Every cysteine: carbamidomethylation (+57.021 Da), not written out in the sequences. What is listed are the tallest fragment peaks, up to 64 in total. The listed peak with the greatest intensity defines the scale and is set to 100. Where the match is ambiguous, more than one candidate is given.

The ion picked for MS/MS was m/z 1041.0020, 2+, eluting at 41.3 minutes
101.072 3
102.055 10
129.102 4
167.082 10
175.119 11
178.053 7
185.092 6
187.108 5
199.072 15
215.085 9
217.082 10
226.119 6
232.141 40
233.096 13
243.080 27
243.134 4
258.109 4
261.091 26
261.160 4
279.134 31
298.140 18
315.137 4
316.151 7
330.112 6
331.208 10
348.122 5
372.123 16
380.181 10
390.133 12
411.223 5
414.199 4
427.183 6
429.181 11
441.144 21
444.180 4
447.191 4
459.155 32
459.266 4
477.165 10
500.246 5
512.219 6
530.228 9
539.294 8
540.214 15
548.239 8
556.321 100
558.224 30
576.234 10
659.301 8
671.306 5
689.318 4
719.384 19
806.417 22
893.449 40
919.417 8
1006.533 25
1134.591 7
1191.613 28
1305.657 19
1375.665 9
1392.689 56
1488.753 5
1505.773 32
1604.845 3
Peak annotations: Q immonium (101.072), a1 (102.055), y1 (175.119), int. SV (187.108), int. ES-H2O (199.072), int. ES (217.082), int. PQ (226.119), y2 (232.141), a2 (233.096), b2-H2O (243.080), b2 (261.091), int. ESV-H2O (298.140), int. ESV (316.151), int. MES-H2O (330.112), y3 (331.208), int. MES (348.122), b3-H2O (372.123), b3 (390.133), int. MESV (447.191), b4-H2O (459.155), y4 (459.266), b4 (477.165), y5-NH3 (539.294), a5 (548.239), y5 (556.321), b5-H2O (558.224), b5 (576.234), b6-H2O (671.306), b6 (689.318), y6 (719.384), y7 (806.417), y8 (893.449), y9 (1006.533), y10 (1134.591), y11 (1191.613), y12 (1305.657), y13-NH3 (1375.665), y13 (1392.689), y14-NH3 (1488.753), y14 (1505.773), y15 (1604.845)
Best match: EMESVISNGQLSSYPQVGR
Conf.: 99%
Mods: none | Precursor mass error: -0.0 ppm | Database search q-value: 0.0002 | Measured neutral mass: 2079.989 Da | Order not fixed by the main ion series: E1-M2

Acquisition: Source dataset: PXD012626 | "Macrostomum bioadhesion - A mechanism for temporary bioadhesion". The sample is from Macrostomum lignano. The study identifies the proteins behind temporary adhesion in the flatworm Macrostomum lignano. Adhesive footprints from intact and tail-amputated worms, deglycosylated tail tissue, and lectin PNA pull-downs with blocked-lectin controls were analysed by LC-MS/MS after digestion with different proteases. Conditions of this sample: strain: DV1; material: tail tissue; extract: deglycosylated. Enzyme used for proteolysis: trypsin. The fragmentation method was HCD, and the measurements were made on Q Exactive.